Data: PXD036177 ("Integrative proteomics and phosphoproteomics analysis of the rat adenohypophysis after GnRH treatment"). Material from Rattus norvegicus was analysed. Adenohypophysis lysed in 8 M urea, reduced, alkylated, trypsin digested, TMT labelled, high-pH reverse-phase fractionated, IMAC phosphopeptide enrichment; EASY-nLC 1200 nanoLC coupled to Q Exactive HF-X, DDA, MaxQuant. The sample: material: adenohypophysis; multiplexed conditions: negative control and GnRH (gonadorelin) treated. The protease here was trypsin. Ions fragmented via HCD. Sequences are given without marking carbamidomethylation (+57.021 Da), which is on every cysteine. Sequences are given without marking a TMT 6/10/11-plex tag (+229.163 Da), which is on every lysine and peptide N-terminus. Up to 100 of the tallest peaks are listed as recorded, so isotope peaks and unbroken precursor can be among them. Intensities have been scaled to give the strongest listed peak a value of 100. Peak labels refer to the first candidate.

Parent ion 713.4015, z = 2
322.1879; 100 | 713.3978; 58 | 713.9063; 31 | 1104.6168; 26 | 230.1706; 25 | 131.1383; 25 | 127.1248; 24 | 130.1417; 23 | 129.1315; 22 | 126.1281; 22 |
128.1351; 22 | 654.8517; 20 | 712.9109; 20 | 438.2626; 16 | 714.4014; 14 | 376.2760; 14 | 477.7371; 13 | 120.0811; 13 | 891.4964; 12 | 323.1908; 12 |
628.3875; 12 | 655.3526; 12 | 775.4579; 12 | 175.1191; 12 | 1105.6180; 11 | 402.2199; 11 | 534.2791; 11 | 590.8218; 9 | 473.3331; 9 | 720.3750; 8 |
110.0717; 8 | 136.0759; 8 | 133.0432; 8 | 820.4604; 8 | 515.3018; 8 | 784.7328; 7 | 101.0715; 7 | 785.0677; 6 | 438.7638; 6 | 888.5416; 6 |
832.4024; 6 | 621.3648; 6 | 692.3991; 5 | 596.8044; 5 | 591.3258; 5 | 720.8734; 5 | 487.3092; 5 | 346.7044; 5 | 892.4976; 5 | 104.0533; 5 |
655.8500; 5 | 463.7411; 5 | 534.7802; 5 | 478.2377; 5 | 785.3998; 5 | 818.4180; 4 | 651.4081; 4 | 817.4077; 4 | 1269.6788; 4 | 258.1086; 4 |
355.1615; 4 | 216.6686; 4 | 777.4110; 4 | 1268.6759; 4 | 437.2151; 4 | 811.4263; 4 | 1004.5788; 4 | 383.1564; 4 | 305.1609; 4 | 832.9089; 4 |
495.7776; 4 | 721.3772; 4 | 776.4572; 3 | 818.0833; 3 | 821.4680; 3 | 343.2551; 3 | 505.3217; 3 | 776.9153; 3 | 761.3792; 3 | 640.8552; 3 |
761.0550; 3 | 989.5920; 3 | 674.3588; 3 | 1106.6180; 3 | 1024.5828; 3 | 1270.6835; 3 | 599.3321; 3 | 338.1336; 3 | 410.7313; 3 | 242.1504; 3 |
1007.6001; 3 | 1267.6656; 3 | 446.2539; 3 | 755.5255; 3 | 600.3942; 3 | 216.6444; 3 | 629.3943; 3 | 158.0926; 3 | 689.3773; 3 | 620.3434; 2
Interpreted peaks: 322.1879 = y2 | 713.3978 = precursor++ | 1104.6168 = b8 | 230.1706 = cleaved tag | 131.1383 = reporter | 127.1248 = reporter | 130.1417 = reporter | 129.1315 = reporter | 126.1281 = reporter | 128.1351 = reporter | 120.0811 = Imm-F | 323.1908 = y2 13C | 628.3875 = b4 | 775.4579 = b5 | 175.1191 = y1 | 1105.6180 = b8 13C | 402.2199 = b2 | 515.3018 = b3 | 888.5416 = b6 | 487.3092 = a3 | 437.2151 = y3 | 305.1609 = y2-NH3 | 776.4572 = b5 13C | 989.5920 = b7 | 1106.6180 = b8 13C2 | 1024.5828 = y8 | 600.3942 = a4 | 629.3943 = b4 13C | 158.0926 = y1-NH3
Best match: GDLLFLTN(deam)FR
Estimated confidence: 0.99
Modified residues: deamidation on N8
Explained intensity: 52%
Cleavages seen: 8 of 9
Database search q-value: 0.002
Stretches of unproven order: G1-D2